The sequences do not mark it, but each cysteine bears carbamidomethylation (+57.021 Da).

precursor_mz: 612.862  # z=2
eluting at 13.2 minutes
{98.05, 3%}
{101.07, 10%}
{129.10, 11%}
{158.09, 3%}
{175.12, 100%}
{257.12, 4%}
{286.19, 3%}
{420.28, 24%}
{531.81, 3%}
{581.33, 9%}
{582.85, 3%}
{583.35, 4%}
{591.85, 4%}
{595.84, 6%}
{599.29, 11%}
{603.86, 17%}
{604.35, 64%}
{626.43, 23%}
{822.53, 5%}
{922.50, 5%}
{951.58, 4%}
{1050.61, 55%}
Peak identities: 175.12 y1, 626.43 y5, 420.28 y7^2, 257.12 b3, 599.29 b6, 922.50 b9, 1050.61 b10, 158.09 y1-17, 286.19 y2-17, 822.53 y7-17, 951.58 y8-17, 101.07 a2, 603.86 parent-18^2, 604.35 parent-17^2
ID: AGQEGRPILKR - firm, 99%
PTMs: none; Chemical formula: C52H93N19O15; Theoretical neutral mass: 1223.7099 Da; Explained intensity: 88%; Bonds covered: 5 of 10

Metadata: Sampled organism(s): Nasonia vitripennis. The digest was prepared with trypsin. The measurements were made on Q Exactive HF.